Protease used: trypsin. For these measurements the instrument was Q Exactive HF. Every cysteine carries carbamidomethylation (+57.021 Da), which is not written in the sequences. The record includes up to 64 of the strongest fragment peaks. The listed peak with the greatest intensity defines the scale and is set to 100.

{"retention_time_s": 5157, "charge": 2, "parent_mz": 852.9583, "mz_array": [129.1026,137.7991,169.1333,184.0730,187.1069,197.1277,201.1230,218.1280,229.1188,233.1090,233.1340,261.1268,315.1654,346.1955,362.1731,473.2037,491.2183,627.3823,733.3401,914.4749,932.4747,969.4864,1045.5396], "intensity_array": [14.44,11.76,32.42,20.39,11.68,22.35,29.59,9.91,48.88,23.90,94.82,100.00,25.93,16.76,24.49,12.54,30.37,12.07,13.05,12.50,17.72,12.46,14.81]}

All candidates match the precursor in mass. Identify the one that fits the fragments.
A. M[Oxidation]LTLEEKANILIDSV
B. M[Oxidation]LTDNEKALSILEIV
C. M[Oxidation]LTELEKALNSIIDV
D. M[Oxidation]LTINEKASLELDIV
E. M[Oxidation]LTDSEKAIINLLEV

C fits best. Series b and y, matched ions: 4 for A, 2 for B, 8 for C, 3 for D and 2 for E.

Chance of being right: 99%
Matched peaks: 197.1277: b2-CH4SO | 201.1230: int SI | 229.1188: int ID | 233.1090: y2 | 233.1340: a2 | 261.1268: b2 | 315.1654: int LNS | 346.1955: y3 | 362.1731: b3 | 473.2037: b4-H2O | 491.2183: b4 | 733.3401: b6 | 914.4749: b8-H2O | 932.4747: b8 | 1045.5396: b9